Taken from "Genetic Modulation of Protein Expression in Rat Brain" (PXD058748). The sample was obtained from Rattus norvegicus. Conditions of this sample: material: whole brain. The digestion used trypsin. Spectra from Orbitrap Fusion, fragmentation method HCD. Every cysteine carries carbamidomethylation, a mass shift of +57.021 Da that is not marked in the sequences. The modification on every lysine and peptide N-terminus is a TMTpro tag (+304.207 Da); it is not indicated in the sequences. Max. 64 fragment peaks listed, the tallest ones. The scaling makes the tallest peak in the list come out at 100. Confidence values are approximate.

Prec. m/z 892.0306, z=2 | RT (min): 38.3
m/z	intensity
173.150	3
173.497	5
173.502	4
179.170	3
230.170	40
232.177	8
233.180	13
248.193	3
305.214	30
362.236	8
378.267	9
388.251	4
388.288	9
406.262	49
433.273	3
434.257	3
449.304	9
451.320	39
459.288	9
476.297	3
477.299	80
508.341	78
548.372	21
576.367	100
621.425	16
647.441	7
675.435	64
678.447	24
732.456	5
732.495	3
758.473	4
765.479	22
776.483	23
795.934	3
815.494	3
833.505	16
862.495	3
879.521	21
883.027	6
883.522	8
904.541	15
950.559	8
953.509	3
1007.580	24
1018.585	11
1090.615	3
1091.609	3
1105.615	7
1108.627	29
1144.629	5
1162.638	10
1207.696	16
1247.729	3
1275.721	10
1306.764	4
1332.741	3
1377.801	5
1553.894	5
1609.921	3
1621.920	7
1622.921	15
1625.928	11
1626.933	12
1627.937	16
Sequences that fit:
* TAVVTGANSGIGK [very strong]
Modified residues: only the fixed ones | Chemical formula: C65[13C]14H137N17[15N]4O24 | Calculated monoisotopic mass: 1782.0496 Da | Mass error: -1.7 ppm | Intensity explained: 81% | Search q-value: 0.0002 | Species: Rattus norvegicus | Precursor neutral mass: 1782.047 Da | Stretches of unproven order: none
Peak annotations:
* 451.320 = y1
* 508.341 = y2
* 621.425 = y3
* 678.447 = y4
* 765.479 = y5
* 879.521 = y6
* 950.559 = y7
* 1007.580 = y8
* 1108.627 = y9
* 1207.696 = y10
* 1306.764 = y11
* 1377.801 = y12
* 406.262 = b1
* 477.299 = b2
* 576.367 = b3
* 675.435 = b4
* 776.483 = b5
* 833.505 = b6
* 904.541 = b7
* 1018.585 = b8
* 1105.615 = b9
* 1162.638 = b10
* 1275.721 = b11
* 1332.741 = b12
* 862.495 = y6-NH3
* 1090.615 = y9-H2O
* 1091.609 = y9-NH3
* 459.288 = b2-H2O
* 758.473 = b5-H2O
* 815.494 = b6-H2O
* 1144.629 = b10-H2O
* 378.267 = a1
* 449.304 = a2
* 548.372 = a3
* 647.441 = a4
* 1247.729 = a11
* 883.027 = precursor-H2O++
* 883.522 = precursor-NH3++
* 305.214 = whole tag